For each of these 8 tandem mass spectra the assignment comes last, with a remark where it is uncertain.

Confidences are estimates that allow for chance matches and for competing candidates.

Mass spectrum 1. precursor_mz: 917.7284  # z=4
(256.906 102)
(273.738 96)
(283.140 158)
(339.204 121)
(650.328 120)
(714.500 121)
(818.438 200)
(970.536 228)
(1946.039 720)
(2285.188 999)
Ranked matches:
1) SFGINPLQIPANMPQNPNVAFSEASAKVKELEAR	about even, 60%
Fragment ions: internal PAN = 283.140, internal PLQ = 339.204, internal PQNPNV = 650.328, y15²⁺ = 818.438, b9 = 970.536, y18 = 1946.039, y21 = 2285.188

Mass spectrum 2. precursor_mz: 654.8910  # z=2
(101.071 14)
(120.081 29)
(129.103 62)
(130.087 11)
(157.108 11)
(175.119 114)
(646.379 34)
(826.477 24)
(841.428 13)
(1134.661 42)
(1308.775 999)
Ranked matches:
1) RGGVIPVIVQDR	about even, 60%
Fragment ions: imm Q = 101.071, y1-H2O = 157.108, y1 = 175.119, precursor-NH3²⁺ = 646.379, y7 = 826.477, b11 = 1134.661, precursor = 1308.775

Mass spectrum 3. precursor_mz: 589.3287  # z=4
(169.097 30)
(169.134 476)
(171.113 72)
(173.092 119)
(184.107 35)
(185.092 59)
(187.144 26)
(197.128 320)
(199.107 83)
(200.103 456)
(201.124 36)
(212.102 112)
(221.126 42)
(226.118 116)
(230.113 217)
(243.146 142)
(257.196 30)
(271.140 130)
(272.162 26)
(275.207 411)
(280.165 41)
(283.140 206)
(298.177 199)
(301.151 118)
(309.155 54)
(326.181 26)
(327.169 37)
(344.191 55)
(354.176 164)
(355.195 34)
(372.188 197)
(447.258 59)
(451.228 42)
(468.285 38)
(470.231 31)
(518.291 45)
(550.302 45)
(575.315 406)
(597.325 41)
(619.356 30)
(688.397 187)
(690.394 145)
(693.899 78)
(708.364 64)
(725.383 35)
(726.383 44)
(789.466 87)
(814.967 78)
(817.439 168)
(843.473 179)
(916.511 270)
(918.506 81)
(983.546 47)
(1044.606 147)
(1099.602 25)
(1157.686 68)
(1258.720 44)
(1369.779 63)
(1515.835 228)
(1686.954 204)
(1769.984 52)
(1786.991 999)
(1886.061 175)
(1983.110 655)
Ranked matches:
1) AAGATPVTGLEQTLKVEIGAGDKK	almost certain, 99%
Formula: C102H176N28O35
From protein: Uncharacterized protein (NVIE_1457, A0A060HQ44)
Protein positions: 75-98
Species: Nitrososphaera viennensis
Order not fixed by the main ion series: A1-G3, G21-D22
Fragment ions: internal PV-CO = 169.134, internal GL = 171.113, internal AT = 173.092, internal PV = 197.128, internal TP = 199.107, b3 = 200.103, internal VT = 201.124, internal QT-H2O = 212.102, internal QT = 230.113, a4 = 243.146, y2-H2O = 257.196, b4 = 271.140, internal TGL = 272.162, y2 = 275.207, internal TPV-H2O = 280.165, internal TPV = 298.177, internal GDK = 301.151, internal GATP = 327.169, a5 = 344.191, b5-H2O = 354.176, internal PVTG = 355.195, b5 = 372.188, y4 = 447.258, b6-H2O = 451.228, internal PVTGL = 468.285, y5 = 518.291, b7-H2O = 550.302, y6 = 575.315, internal PVTGLE = 597.325, y7 = 688.397, y13²⁺ = 693.899, b9-H2O = 708.364, b9 = 726.383, y15²⁺ = 814.967, y8 = 817.439, y16²⁺ = 843.473, y9 = 916.511, y19-NH3²⁺ = 983.546, y10 = 1044.606, y11 = 1157.686, y12 = 1258.720, y13-NH3 = 1369.779, y14 = 1515.835, y17 = 1786.991, y18 = 1886.061, y19 = 1983.110

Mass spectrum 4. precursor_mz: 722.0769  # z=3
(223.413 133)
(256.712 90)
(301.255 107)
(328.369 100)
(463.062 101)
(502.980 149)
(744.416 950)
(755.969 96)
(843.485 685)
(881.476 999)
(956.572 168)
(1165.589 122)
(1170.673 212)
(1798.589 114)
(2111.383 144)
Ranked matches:
1) IRFAAANVLVDLPFYEVVK	highly likely, 90%
Formula: C104H162N24O26
From protein: Uncharacterized protein (NVIE_006130, A0A060HML3)
Protein positions: 52-70
Species: Nitrososphaera viennensis
Order not fixed by the main ion series: I1-N7, V10-D11, P13-K19
Fragment ions: b7 = 744.416, b8 = 843.485, y7 = 881.476, b9 = 956.572, b11 = 1170.673

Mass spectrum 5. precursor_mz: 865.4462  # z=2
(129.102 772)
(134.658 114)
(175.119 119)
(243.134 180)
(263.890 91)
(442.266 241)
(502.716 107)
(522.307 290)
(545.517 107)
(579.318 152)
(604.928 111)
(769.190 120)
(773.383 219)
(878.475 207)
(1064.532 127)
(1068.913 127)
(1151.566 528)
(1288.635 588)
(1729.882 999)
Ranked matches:
1) ALKEHSADAAVDALYR	highly likely, 90%
Formula: C75H120N22O25
From protein: Putative membrane alanyl aminopeptidase (NVIE_018390, A0A060HHL3)
Protein positions: 551-566
Species: Nitrososphaera viennensis
Order not fixed by the main ion series: A1-L2, K3-E4, A7-D8, A9-D12, A13-Y15
Fragment ions: y1 = 175.119, b4 = 442.266, y4 = 522.307, b5 = 579.318, y14²⁺ = 773.383, y8 = 878.475, y10 = 1064.532, y11 = 1151.566, y12 = 1288.635, precursor = 1729.882

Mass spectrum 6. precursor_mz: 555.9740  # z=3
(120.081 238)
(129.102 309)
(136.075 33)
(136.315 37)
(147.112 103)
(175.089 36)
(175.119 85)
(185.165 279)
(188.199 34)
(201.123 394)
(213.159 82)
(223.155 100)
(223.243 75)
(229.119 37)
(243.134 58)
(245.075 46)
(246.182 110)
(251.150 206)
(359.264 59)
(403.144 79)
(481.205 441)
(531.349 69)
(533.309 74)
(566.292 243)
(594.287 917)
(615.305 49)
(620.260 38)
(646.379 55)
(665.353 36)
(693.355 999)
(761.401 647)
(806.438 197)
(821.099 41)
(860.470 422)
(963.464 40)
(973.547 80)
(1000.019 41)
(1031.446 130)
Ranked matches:
1) HLDDIVLVDDTAIVK	almost certain, 99%
Formula: C74H124N18O25
From protein: threonine ammonia-lyase (ilvA, A0A060HEX9)
Protein positions: 261-275
Species: Nitrososphaera viennensis
Order not fixed by the main ion series: H1-L2, T11-A12
Fragment ions: y1-H2O = 129.102, y1 = 147.112, internal IV-CO = 185.165, internal LD-CO = 201.123, internal IV = 213.159, a2 = 223.155, internal LD = 229.119, y2 = 246.182, b2 = 251.150, y3 = 359.264, internal DDTA = 403.144, b4 = 481.205, y5 = 531.349, a5 = 566.292, b5 = 594.287, y6 = 646.379, b6 = 693.355, y7 = 761.401, b7 = 806.438, y8 = 860.470, y9 = 973.547

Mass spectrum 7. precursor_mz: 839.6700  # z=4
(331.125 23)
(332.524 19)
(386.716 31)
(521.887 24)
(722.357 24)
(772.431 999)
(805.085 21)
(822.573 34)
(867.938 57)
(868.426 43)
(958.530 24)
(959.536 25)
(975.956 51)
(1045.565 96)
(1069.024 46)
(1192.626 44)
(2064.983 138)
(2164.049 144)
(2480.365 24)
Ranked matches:
1) TSRDEILAEFREMGVTDNVFSSVPTNTLAR	about even, 60%
Fragment ions: internal TDN = 331.125, y7²⁺ = 386.716, y7 = 772.431, b15²⁺ = 867.938, y9 = 958.530, y9 M+1 = 959.536, b17²⁺ = 975.956, y10 = 1045.565, y11 = 1192.626, b18 = 2064.983, b19 = 2164.049

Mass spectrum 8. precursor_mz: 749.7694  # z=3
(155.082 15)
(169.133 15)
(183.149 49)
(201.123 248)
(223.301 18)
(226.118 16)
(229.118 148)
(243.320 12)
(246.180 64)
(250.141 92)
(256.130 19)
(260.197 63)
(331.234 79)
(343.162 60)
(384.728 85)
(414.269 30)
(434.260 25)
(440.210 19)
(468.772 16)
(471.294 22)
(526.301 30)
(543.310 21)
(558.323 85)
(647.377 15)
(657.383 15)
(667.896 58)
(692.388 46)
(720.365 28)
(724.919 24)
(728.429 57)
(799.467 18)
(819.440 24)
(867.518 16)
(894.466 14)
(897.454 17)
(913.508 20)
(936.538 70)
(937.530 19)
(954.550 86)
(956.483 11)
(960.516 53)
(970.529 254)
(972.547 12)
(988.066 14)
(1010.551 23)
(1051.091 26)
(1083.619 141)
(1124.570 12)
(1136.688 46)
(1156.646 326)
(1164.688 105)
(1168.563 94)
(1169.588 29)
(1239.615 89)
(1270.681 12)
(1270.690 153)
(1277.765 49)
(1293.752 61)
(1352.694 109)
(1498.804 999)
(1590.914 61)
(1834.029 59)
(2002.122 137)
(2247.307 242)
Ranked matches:
1) RRADVVAVSPIIGNAAVSGPAVK	almost certain, 99%
Formula: C98H171N31O29
From protein: LPPG:FO 2-phospho-L-lactate transferase (cofD, A0A060HC34)
Protein positions: 270-292
Species: Nitrososphaera viennensis
Order not fixed by the main ion series: R1-D4, V5-A7, P20-A21
Fragment ions: internal GPA = 226.118, y2 = 246.180, b4²⁺ = 250.141, b7²⁺ = 384.728, y4 = 414.269, b8²⁺ = 434.260, b9-H2O²⁺ = 468.772, y5 = 471.294, b10²⁺ = 526.301, y6 = 558.323, y14²⁺ = 647.377, y7 = 657.383, b13²⁺ = 667.896, b14²⁺ = 724.919, y8 = 728.429, y9 = 799.467, b8 = 867.518, y10 = 913.508, b9-H2O = 936.538, b9-NH3 = 937.530, b9 = 954.550, y11 = 970.529, b22²⁺ = 1051.091, y12 = 1083.619, a11 = 1136.688, b11 = 1164.688, b12 = 1277.765, y14 = 1293.752, b16 = 1590.914, b19 = 1834.029, b21 = 2002.122

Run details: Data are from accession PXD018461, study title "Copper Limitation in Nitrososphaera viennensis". The specimen is from Nitrososphaera viennensis EN76. Digestion enzyme: trypsin. What were the spectra measured on? Q Exactive Plus. Processing: isotope clusters collapsed and converted to charge 1; other peaks left as measured.